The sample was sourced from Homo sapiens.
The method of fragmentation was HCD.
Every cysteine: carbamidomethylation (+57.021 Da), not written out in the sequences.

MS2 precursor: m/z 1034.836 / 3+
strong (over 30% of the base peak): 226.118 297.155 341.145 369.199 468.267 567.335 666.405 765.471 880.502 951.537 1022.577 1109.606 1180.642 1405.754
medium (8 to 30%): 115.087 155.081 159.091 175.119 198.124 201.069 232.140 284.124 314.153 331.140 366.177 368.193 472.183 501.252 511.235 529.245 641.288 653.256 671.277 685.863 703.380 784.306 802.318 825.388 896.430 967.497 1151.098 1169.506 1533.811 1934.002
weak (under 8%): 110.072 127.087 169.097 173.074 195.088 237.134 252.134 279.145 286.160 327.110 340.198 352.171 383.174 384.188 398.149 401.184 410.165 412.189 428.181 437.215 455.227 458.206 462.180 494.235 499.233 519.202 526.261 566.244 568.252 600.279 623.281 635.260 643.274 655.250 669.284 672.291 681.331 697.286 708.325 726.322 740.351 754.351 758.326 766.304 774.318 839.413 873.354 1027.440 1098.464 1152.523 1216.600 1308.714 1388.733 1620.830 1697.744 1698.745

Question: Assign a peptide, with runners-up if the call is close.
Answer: PADSGWMPQAAPCLSGAPQASAADVVVVHGR (very likely)

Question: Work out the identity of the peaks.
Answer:
175.119  y1
232.140  y2
369.199  y3
468.267  y4
567.335  y5
666.405  y6
765.471  y7
880.502  y8
951.537  y9
1022.577  y10
1109.606  y11
1180.642  y12
1405.754  y14
703.380  y14^2
1533.811  y16
1620.830  y17
169.097  b2
284.124  b3
428.181  b5
1697.744  b17
352.171  y3-NH3
1388.733  y14-NH3
410.165  b5-H2O
195.088  int. HG
198.124  int. PQ-CO
226.118  int. PQ
237.134  int. VH
297.155  int. PQA
331.140  int. SGW
368.193  int. PQAA
384.188  int. PQAS
455.227  int. PQASA
458.206  int. PCLS
462.180  int. SGWM
526.261  int. PQASAA
110.072  immonium H
159.091  immonium W
1698.745  b17 iso1

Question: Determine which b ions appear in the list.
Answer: b2, b3, b5 and b17.

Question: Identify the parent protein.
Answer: 3-ketoacyl-CoA thiolase, peroxisomal (ACAA1, P09110), residues 14 to 44.